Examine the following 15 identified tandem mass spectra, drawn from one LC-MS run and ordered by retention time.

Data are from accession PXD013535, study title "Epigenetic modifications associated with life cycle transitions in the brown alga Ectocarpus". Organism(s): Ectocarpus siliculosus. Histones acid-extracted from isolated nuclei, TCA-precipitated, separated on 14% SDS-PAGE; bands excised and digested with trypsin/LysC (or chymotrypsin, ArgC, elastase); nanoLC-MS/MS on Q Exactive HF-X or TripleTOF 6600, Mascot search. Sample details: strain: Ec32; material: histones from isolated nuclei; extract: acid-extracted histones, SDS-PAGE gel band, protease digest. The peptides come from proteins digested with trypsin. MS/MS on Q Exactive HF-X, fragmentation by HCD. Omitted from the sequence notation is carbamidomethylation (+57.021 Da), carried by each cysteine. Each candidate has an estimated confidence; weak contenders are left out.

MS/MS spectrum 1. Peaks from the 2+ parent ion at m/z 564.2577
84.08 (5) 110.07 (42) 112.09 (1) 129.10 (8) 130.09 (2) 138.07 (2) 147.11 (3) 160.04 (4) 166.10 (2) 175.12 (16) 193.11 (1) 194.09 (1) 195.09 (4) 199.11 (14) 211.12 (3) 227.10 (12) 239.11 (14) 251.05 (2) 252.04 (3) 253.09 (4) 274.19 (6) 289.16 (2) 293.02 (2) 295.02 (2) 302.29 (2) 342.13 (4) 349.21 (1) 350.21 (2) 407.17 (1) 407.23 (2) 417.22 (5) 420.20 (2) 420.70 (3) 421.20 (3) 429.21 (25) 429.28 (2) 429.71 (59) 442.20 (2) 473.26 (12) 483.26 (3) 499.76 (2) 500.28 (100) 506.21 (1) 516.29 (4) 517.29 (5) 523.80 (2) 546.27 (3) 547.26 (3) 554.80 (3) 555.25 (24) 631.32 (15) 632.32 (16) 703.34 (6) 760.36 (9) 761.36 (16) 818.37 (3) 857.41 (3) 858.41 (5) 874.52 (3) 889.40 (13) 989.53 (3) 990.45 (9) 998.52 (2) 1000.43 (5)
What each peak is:
110.07: imm H
112.09: imm R-NH3
175.12: y1
211.12: a2
239.11: b2
274.19: y2
407.17: b4-H2O
555.25: p-H2O++
703.34: y6
818.37: y7
889.40: y8
990.45: y9
Assignment: HTADGENEVR
Assignment confidence: secure, 99%
Modifications: none
Molecular formula: C44H70N16O19
Calculated mass: 1126.5003 Da
Source protein: Uncharacterized protein (Esi_0046_0088, D7G1X6)
Precursor neutral mass: 1126.501 Da
Stretches of unproven order: G5-E8

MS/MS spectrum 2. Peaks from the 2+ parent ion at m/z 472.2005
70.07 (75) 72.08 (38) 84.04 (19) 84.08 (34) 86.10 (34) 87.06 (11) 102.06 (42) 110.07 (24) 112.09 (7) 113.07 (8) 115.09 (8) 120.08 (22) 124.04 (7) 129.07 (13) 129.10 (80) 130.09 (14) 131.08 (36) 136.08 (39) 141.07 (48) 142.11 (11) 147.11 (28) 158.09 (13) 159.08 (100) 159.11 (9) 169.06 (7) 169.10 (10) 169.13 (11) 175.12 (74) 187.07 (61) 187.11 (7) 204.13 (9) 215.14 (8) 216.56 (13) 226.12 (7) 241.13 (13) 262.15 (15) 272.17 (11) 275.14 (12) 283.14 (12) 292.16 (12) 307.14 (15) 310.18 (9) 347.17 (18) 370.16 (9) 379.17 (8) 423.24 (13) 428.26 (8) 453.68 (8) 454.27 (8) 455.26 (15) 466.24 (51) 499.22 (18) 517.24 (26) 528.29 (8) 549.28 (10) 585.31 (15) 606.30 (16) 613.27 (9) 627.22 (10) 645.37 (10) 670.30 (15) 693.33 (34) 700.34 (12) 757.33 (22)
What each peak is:
84.04: imm E-H2O
102.06: imm E
112.09: imm R-NH3
120.08: imm F
158.09: y1-NH3
159.08: a2
169.06: b2-H2O
175.12: y1
187.07: b2
262.15: y2
275.14: y5-CH4SO++
307.14: y5++
347.17: y7-CH4SO++
370.16: y7-H2O++
379.17: y7++
466.24: y4
549.28: y5-CH4SO
606.30: y6-CH4SO
613.27: y5
670.30: y6
693.33: y7-CH4SO
757.33: y7
Assignment: GESGM(ox)GFSR
Assignment confidence: secure, 99%
Modifications: oxidation on M5
Molecular formula: C37H58N12O15S
Calculated mass: 942.3865 Da
Source protein: Aldehyde dehydrogenase (Esi_0308_0033, D7FWM1)
Precursor neutral mass: 942.386 Da
Stretches of unproven order: G1-E2, G6-F7

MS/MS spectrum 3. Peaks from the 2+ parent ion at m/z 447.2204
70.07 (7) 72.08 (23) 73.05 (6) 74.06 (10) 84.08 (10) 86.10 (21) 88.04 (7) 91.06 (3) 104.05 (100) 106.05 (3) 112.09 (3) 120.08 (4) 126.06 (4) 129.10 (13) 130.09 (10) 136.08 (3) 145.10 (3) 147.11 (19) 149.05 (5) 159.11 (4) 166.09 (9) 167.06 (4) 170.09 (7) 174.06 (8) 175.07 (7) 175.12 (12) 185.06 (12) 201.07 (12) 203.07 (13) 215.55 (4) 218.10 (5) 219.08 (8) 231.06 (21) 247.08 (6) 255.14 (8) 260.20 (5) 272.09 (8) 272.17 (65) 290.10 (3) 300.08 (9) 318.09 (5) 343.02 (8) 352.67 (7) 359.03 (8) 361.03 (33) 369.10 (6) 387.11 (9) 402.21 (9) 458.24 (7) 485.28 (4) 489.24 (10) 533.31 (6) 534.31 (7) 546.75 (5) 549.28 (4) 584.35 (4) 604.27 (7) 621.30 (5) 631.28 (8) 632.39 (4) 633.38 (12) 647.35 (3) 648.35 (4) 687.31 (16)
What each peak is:
72.08: imm V
86.10: imm L/I
104.05: imm M
112.09: imm R-NH3
175.12: y1
218.10: a2
458.24: b4
485.28: y4-CH4SO
549.28: y4
584.35: y5-CH4SO
648.35: y5
Assignment: NMVLNM(ox)R
Assignment confidence: probable, 95%
Modifications: oxidation on M6
Molecular formula: C35H64N12O11S2
Calculated mass: 892.4259 Da
Source protein: EF-hand domain-containing protein (Esi_0178_0041, D7FNB9)
Precursor neutral mass: 892.426 Da
Stretches of unproven order: N1-M2, N5-M6

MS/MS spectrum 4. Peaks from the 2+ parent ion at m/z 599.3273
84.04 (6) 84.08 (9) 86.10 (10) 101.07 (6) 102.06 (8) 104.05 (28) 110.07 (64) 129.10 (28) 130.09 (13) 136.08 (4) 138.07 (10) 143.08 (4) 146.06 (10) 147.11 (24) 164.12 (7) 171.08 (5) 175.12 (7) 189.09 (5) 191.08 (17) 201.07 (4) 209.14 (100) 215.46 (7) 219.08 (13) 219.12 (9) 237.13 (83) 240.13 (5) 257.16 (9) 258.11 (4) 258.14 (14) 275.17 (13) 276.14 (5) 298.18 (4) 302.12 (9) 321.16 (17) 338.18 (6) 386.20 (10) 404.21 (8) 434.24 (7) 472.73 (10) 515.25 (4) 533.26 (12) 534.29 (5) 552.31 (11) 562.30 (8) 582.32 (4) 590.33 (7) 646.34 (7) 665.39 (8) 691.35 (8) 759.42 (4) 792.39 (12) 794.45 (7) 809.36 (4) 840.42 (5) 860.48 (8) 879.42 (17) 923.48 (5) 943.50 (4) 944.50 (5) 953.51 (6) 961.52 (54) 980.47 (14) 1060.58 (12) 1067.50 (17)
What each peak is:
84.04: imm E-H2O
84.08: imm K-NH3
86.10: imm L/I
101.07: imm Q
102.06: imm E
110.07: imm H
129.10: y1-H2O
130.09: y1-NH3
147.11: y1
209.14: a2
237.13: b2
257.16: y2-H2O
258.11: int(EQ)
258.14: y2-NH3
275.17: y2
338.18: b3
386.20: y3-H2O
404.21: y3
515.25: y4-H2O
533.26: y4
534.29: b5-H2O
552.31: b5
590.33: p-H2O++
646.34: y5
665.39: b6
759.42: y6
794.45: b7
860.48: y7
923.48: b8
943.50: y8-H2O
944.50: y8-NH3
961.52: y8
1060.58: y9
Assignment: HVTTLIEEQK
Assignment confidence: secure, 99%
Modifications: none
Molecular formula: C52H88N14O18
Calculated mass: 1196.6401 Da
Source protein: 60S ribosomal protein L7a (Esi_0043_0040, D8LN40)
Precursor neutral mass: 1196.640 Da
Stretches of unproven order: none

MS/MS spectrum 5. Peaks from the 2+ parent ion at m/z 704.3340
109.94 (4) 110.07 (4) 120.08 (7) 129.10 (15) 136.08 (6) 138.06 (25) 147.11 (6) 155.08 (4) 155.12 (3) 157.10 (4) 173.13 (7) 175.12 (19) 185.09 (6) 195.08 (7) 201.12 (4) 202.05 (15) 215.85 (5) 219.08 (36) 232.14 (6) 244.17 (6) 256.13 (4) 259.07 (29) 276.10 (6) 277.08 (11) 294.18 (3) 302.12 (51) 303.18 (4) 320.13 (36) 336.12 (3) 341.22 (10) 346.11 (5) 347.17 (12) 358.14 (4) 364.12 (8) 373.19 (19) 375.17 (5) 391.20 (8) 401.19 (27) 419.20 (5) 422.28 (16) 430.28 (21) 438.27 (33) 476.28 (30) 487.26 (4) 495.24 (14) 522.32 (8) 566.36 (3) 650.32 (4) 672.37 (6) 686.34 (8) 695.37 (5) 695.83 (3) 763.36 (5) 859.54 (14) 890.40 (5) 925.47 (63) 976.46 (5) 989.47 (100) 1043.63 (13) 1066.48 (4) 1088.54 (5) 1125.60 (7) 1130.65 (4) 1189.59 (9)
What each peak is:
155.08: b2-CH4SO
175.12: y1
219.08: b2
256.13: b3-CH4SO
302.12: b3-H2O
320.13: b3
373.19: y6-H2O++
391.20: a4
401.19: b4-H2O
419.20: b4
495.24: y8++
925.47: y8-CH4SO
989.47: y8
1088.54: y9
1189.59: y10
Assignment: AM(ox)TVPEQEM(ox)ALR
Assignment confidence: probable, 90%
Modifications: oxidation on M2 and oxidation on M9
Molecular formula: C57H98N16O21S2
Calculated mass: 1406.6534 Da
Source protein: proline--tRNA ligase (Esi_0005_0252, D8LNW5)
Precursor neutral mass: 1406.653 Da
Stretches of unproven order: A1-M2, P5-L11

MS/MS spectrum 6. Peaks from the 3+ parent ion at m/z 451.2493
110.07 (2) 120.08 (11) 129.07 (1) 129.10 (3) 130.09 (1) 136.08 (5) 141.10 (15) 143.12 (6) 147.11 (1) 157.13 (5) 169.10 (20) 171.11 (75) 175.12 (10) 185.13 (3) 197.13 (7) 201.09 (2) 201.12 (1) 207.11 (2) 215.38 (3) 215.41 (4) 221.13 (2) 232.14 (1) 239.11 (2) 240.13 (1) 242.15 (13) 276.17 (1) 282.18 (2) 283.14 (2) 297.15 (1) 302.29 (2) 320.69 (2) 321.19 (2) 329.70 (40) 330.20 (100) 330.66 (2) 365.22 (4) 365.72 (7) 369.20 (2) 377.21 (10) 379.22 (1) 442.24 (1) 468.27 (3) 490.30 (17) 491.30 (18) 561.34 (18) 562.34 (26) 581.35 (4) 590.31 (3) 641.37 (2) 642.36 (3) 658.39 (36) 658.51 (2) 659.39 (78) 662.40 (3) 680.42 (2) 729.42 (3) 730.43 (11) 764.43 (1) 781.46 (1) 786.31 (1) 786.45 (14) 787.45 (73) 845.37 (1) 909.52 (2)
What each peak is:
110.07: imm H
157.13: a2
175.12: y1
185.13: b2
232.14: y2
369.20: y3
468.27: y4
581.35: y5
680.42: y6
764.43: y7-NH3
781.46: y7
909.52: y9
Assignment: LAEEGATVLVHGR
Assignment confidence: probable, 90%
Modifications: none
Molecular formula: C58H98N18O19
Calculated mass: 1350.7256 Da
Source protein: Oxidoreductase, short chain dehydrogenase/reductase family (Esi_0041_0014, D8LMR3)
Precursor neutral mass: 1350.726 Da
Stretches of unproven order: L1-A2, G5-A6
Probable co-eluting peptide: IGAPALTTR, charge 2, m/z 450.27; its peaks: b2 171.11, b3 242.15, y2 276.17, y3 377.21, y4 490.30, y5 561.34, y6 658.39, y7 729.42, y8 786.45

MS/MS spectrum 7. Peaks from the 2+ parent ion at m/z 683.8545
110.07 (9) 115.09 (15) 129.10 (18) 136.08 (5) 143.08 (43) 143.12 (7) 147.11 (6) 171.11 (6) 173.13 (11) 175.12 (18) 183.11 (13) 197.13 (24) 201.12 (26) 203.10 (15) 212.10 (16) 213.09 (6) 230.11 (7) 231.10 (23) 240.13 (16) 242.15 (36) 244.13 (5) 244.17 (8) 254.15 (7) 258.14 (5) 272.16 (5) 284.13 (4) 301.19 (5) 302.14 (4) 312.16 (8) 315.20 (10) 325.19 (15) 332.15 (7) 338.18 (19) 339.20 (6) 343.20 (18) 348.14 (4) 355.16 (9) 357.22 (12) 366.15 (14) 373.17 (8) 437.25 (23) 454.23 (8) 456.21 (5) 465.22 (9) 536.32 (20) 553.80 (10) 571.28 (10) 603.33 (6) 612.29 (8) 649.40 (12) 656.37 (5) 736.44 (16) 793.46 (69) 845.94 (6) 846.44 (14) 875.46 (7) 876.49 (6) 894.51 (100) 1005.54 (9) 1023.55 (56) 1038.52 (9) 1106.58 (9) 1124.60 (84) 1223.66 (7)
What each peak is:
129.10: y1-H2O
136.08: imm Y
147.11: y1
212.10: b3-H2O
230.11: b3
244.17: y2
315.20: y3
875.46: y8
1038.52: y9
Assignment: GTAVYTSSWVAPK
Assignment confidence: probable, 90%
Modifications: none
Molecular formula: C63H95N15O19
Calculated mass: 1365.6929 Da
Source protein: Gfo/Idh/MocA-like oxidoreductase N-terminal domain-containing protein (Esi_0197_0044, D8LHN4)
Precursor neutral mass: 1365.694 Da
Stretches of unproven order: G1-A3, T6-V10
Probable co-eluting peptide: AAVTETGSLVVYR, charge 2, m/z 683.37; its peaks: b2 143.08, y1 175.12, b3 242.15, y2 338.18, b4 343.20, y3 437.25, y4 536.32, y5 649.40, y6 736.44, y7 793.46, y8 894.51, y9 1023.55, y10 1124.60, y11 1223.66

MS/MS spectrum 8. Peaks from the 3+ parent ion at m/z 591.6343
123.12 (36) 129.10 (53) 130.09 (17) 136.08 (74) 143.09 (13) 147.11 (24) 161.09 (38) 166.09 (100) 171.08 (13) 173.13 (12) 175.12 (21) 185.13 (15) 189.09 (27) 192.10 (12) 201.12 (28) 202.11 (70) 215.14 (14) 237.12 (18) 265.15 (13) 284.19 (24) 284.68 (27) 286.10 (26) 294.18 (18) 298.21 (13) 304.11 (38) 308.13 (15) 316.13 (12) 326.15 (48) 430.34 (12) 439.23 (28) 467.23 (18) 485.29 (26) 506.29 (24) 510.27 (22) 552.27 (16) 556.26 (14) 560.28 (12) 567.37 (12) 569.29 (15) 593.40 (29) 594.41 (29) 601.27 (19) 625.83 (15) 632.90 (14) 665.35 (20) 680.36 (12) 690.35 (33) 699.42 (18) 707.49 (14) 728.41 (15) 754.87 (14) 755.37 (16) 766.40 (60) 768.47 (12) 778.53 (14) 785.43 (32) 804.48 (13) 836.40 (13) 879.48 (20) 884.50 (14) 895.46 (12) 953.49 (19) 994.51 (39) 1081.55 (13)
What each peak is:
161.09: a2
166.09: y1
171.08: b2-H2O
189.09: b2
265.15: y2
308.13: b3-H2O
316.13: int(PAM(ox))
326.15: b3
439.23: b4
510.27: b5
556.26: int(PSLEE)
560.28: b11-H2O++
569.29: b11++
625.83: b12++
690.35: b13++
754.87: b14++
755.37: b14++ M+1
953.49: b9
Assignment: TSHIAKPAM(ox)PSLEEVF
Assignment confidence: secure, 99%
Modifications: oxidation on M9
Molecular formula: C79H125N19O25S
Calculated mass: 1771.8815 Da
Source protein: ATP-dependent Clp protease proteolytic subunit (clpP, D8LGQ4)
Precursor neutral mass: 1771.881 Da
Stretches of unproven order: T1-S2, K6-M9, P10-S11

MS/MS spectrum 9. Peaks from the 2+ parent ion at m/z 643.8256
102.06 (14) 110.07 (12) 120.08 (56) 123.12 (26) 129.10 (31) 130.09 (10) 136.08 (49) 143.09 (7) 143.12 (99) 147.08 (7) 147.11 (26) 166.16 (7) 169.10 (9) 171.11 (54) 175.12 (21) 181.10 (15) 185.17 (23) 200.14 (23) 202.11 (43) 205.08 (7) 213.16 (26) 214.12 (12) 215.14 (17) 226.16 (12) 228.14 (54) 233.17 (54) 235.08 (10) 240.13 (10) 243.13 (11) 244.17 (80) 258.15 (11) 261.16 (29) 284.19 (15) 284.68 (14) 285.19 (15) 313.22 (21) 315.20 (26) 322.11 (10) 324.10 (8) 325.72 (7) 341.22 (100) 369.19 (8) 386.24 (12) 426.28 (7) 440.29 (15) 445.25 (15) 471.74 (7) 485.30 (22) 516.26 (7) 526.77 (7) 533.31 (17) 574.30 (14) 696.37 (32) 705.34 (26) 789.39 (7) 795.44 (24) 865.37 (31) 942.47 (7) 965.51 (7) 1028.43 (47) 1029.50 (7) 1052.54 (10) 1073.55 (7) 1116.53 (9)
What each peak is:
120.08: imm F
129.10: y1-H2O
130.09: y1-NH3
136.08: imm Y
143.12: a2
147.11: y1
171.11: b2
226.16: y2-H2O
240.13: b3-H2O
244.17: y2
258.15: b3
315.20: y3
322.11: int(SSM(ox))
386.24: y4
471.74: y8++
533.31: y5
696.37: y6
795.44: y7
942.47: y8
965.51: y9-CH4SO
1029.50: y9
1052.54: y10-CH4SO
1116.53: y10
Assignment: GLSSM(ox)VYFAAPK
Assignment confidence: secure, 99%
Modifications: oxidation on M5
Molecular formula: C59H91N13O17S
Calculated mass: 1285.6377 Da
Source protein: Similar to Solute carrier family 25 (Mitochondrial carrier citrate transporter), member 1 (Esi_0166_0030, D7FMB0)
Precursor neutral mass: 1285.637 Da
Stretches of unproven order: G1-L2
Probable co-eluting peptide: FLYCMEGVNR, charge 2, m/z 644.79; its peaks: y1 175.12, b2 261.16, y4 445.25, y5 574.30, y6 705.34, y7 865.37, y8 1028.43

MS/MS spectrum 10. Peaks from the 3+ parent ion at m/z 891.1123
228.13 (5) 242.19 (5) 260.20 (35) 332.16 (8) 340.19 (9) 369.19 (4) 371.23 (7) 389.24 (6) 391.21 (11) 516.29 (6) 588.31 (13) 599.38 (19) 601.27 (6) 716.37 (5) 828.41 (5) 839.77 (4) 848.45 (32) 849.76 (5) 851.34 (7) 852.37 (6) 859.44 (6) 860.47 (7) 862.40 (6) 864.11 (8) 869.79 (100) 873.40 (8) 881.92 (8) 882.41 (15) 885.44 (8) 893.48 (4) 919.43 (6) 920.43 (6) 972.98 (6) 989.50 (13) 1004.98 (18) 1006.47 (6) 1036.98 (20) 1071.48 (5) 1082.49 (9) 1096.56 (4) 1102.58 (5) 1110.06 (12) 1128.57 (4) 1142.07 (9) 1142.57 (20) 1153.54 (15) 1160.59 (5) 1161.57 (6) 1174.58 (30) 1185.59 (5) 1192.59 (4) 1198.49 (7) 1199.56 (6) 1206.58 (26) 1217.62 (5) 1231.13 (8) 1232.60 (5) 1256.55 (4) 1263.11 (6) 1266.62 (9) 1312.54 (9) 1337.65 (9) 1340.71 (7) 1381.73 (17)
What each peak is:
242.19: y2-H2O
260.20: y2
340.19: int(EPL)
371.23: y3-H2O
389.24: y3
391.21: b3
599.38: y5
860.47: b8
869.79: p-CH4SO+++
881.92: b15-H2O++
882.41: b15-NH3++
885.44: p-NH3+++
989.50: b9
1036.98: b17++
1102.58: b10
1142.07: b19++
1142.57: b19++ M+1
1206.58: b20++
1263.11: b21++
Assignment: SFRPSTLAEINM(ox)M(ox)NRYEPLELK
Assignment confidence: probable, 90%
Modifications: oxidation on M12 and oxidation on M13
Molecular formula: C116H187N31O37S2
Calculated mass: 2670.3146 Da
Source protein: Uncharacterized protein (Esi_0064_0112, D8LRE0)
Precursor neutral mass: 2670.315 Da
Stretches of unproven order: S1-R3, P4-A8, N11-E17, P18-L19

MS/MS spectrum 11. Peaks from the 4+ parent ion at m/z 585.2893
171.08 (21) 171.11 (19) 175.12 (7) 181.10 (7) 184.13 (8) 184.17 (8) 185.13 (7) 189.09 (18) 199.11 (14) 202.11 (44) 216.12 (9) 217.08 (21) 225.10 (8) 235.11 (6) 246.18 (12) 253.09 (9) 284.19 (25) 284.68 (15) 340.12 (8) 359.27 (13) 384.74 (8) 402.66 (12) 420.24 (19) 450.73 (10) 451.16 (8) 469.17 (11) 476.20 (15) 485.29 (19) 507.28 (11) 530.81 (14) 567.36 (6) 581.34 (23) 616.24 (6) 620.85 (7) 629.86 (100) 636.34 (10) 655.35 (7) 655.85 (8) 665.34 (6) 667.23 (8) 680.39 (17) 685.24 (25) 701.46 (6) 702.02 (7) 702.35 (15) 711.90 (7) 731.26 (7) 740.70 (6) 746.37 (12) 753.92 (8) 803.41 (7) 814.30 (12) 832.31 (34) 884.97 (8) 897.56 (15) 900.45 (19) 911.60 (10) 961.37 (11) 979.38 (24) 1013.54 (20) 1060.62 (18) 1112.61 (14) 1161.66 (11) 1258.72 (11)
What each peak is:
171.11: int(GL)
181.10: int(TP-H2O)
189.09: a2
199.11: int(TP)
217.08: b2
225.10: int(SH)
246.18: y2
253.09: int(HD)
340.12: int(SHD)
359.27: y3
420.24: y11+++
469.17: int(DESH)
530.81: y9++
581.34: y10++
620.85: y11-H2O++
629.86: y11++
667.23: b6-H2O
680.39: y12++
685.24: b6
746.37: y19+++
753.92: y13++
814.30: b7-H2O
832.31: b7
884.97: y15++
897.56: y8
961.37: b8-H2O
979.38: b8
1060.62: y9
1161.66: y10
1258.72: y11
Assignment: TDESHDFFTPTYGLRPDLVK
Assignment confidence: secure, 99%
Modifications: none
Molecular formula: C106H156N26O34
Calculated mass: 2337.1277 Da
Source protein: NADP-dependent oxidoreductase domain-containing protein (Esi_0341_0018, D7FYC6)
Precursor neutral mass: 2337.128 Da
Stretches of unproven order: E3-H5, G13-D17, V19-K20

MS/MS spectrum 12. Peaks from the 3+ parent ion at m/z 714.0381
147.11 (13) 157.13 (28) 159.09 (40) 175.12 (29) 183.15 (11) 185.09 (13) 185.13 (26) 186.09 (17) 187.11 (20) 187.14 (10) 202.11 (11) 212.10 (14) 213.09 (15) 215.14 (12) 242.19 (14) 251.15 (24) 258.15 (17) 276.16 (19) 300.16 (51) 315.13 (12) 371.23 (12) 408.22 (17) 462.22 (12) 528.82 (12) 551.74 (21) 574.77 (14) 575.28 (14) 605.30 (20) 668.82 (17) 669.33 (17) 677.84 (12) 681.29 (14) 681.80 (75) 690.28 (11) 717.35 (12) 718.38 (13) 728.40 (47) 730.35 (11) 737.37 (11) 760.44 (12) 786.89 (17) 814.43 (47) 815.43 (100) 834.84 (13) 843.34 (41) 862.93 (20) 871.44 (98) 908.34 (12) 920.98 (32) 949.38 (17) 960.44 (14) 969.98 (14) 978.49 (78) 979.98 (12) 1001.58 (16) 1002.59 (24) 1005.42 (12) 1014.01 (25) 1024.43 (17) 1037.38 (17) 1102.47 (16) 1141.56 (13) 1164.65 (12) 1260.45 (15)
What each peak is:
157.13: a2
175.12: y1
185.13: b2
300.16: b3
528.82: y9++
728.40: y13++
814.43: y15++
862.93: y16-NH3++
871.44: y16++
920.98: y17++
969.98: y18-NH3++
978.49: y18++
1014.01: y19++
Assignment: LADVNGDGNLDRAEVEALLR
Assignment confidence: probable, 90%
Modifications: none
Molecular formula: C89H150N28O33
Calculated mass: 2139.0920 Da
Source protein: EF-hand domain-containing protein (Esi_0000_0293, D8LB75)
Precursor neutral mass: 2139.092 Da
Stretches of unproven order: G6-D7, G8-D11, R12-L19

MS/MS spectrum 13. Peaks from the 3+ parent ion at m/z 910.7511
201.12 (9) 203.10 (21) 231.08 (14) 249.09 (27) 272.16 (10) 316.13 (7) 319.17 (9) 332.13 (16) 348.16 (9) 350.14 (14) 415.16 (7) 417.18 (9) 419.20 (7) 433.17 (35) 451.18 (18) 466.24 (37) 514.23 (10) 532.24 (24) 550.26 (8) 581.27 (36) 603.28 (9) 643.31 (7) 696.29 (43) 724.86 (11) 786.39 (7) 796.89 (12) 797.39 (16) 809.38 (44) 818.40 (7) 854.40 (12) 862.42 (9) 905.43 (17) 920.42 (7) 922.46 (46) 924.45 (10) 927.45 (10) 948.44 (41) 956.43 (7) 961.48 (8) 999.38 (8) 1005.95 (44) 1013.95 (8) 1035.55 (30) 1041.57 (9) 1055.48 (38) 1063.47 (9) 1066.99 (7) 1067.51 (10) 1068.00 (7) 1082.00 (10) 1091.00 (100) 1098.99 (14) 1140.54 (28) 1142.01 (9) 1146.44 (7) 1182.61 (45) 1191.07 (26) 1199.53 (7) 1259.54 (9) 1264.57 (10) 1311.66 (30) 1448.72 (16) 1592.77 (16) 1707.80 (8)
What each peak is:
201.12: int(TV)
203.10: b2
231.08: int(TM(ox)-H2O)
249.09: int(TM(ox))
272.16: int(TVA)
319.17: y3
332.13: b3-H2O
348.16: int(M(ox)TV)
350.14: b3
419.20: int(M(ox)TVA)
433.17: b4-H2O
451.18: b4
466.24: y4
532.24: b5-H2O
550.26: b5
581.27: y5
603.28: b6-H2O
696.29: y6
724.86: y12++
796.89: y14++
797.39: y14++ M+1
809.38: y7
854.40: y15++
905.43: y8-NH3
922.46: y8
948.44: y17++
1005.95: y18++
1035.55: y9
1055.48: y19++
1082.00: y20-H2O++
1091.00: y20++
1182.61: y10
1191.07: y22++
1264.57: y23++
1311.66: y11
1448.72: y12
1592.77: y14
1707.80: y15
Assignment: TTM(ox)TVAVDGMDGSHEFLLIDDFSGR
Assignment confidence: secure, 99%
Modifications: oxidation on M3
Molecular formula: C116H180N30O42S2
Calculated mass: 2729.2313 Da
Source protein: Sedoheptulose-bisphosphatase (SBP, D7FKR0)
Precursor neutral mass: 2729.231 Da
Stretches of unproven order: G9-M10, G12-S13, S23-R25

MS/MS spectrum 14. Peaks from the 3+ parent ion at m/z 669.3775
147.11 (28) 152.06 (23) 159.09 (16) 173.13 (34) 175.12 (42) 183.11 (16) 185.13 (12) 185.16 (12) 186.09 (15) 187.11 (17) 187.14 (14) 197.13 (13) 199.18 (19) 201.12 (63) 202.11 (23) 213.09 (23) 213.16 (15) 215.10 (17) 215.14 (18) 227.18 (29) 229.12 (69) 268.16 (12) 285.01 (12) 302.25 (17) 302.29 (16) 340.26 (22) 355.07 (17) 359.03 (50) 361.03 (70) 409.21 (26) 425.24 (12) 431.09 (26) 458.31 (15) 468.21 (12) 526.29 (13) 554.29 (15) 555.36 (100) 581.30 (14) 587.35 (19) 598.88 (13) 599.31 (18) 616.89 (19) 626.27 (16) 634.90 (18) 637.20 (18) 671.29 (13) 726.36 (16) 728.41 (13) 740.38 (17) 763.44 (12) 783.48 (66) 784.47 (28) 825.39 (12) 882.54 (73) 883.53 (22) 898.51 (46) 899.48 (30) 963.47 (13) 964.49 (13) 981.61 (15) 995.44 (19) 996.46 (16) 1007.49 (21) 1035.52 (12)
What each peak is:
173.13: a2
175.12: y1
183.11: b2-H2O
201.12: b2
268.16: int(LPG)
409.21: int(PDVP)
425.24: int(VPDL)
458.31: y4
526.29: int(PDLTV)
555.36: y5
581.30: b6-H2O
599.31: b6
783.48: y7
882.54: y8
981.61: y9
Assignment: LSSPDVPDLTVVDLPGIIR
Assignment confidence: probable, 90%
Modifications: none
Molecular formula: C90H152N22O29
Calculated mass: 2005.1096 Da
Source protein: Mx2, Mx-like dynamin-related GTPase (Mx2, D8LCF6)
Precursor neutral mass: 2005.111 Da
Stretches of unproven order: L1-S2, S3-V6, P7-T10, D13-L14, G16-I18

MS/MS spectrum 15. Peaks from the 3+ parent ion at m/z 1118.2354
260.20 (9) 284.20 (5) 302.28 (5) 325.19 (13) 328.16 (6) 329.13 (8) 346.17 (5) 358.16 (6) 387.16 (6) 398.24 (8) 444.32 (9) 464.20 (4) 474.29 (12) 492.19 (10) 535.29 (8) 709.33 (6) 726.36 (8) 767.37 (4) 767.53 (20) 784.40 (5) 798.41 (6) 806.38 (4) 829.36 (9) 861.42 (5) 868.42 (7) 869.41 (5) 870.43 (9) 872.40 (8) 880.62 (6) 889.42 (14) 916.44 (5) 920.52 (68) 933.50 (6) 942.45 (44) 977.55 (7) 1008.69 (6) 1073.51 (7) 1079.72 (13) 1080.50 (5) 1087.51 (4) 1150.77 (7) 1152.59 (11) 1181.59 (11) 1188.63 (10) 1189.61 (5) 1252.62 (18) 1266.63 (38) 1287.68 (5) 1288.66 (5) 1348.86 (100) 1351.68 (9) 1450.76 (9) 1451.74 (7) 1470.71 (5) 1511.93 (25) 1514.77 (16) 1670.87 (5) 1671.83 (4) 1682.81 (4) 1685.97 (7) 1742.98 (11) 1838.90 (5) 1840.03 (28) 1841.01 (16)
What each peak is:
260.20: y2
325.19: int(PLN)
328.16: int(PFT-H2O)
346.17: int(PFT)
358.16: int(VEE)
474.29: y4
798.41: y14-H2O++
829.36: b7
861.42: b16-H2O++
870.43: b16++
933.50: y8
942.45: b8
1152.59: b10
1181.59: y10
1188.63: y11-CH4SO
1252.62: y11
1266.63: b11
1351.68: y12
1450.76: y13-CH4SO
1514.77: y13
1670.87: y15
1682.81: b15
1838.90: b17
Assignment: ADRVEEEIPLNPFTAGVYVATM(ox)M(ox)AQIDVLK
Assignment confidence: probable, 90%
Modifications: oxidation on M22 and oxidation on M23
Molecular formula: C148H238N36O48S2
Calculated mass: 3351.6731 Da
Source protein: Acetohydroxy-acid reductoisomerase (Esi_0021_0135, D7FQZ4)
Precursor neutral mass: 3351.684 Da
Stretches of unproven order: A1-E7, P9-L10, P12-A15, T21-M22, M23-I26, D27-V28, L29-K30